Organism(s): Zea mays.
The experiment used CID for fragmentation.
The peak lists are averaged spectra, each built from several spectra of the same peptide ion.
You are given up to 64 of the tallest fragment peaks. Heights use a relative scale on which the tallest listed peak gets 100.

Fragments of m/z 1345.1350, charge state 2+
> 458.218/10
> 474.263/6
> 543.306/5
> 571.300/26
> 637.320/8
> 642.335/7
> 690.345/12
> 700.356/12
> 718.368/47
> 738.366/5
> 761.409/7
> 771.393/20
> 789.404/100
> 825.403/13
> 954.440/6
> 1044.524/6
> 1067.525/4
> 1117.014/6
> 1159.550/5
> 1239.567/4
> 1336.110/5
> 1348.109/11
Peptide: SAAVELFAPSADGSFGDLESTYEAVR
Assignment confidence: 0.99
Mods: none; Formula: C118H177N29O43; Monoisotopic mass: 2688.2555 Da; Cleavages seen: 13 of 25; Residues the ladder does not order: S1-E5, P9-A11, G13-F15, G16-D17, E23-R26
What each peak is:
> 458.218/10 b5
> 474.263/6 y4
> 543.306/5 a6
> 571.300/26 b6
> 637.320/8 y5
> 642.335/7 none
> 690.345/12 none
> 700.356/12 b7-H2O
> 718.368/47 b7
> 738.366/5 y6
> 761.409/7 a8
> 771.393/20 b8-H2O
> 789.404/100 b8
> 825.403/13 y7
> 954.440/6 y8
> 1044.524/6 b11
> 1067.525/4 y9
> 1117.014/6 none
> 1159.550/5 b12
> 1239.567/4 y11
> 1336.110/5 precursor-H2O++
> 1348.109/11 none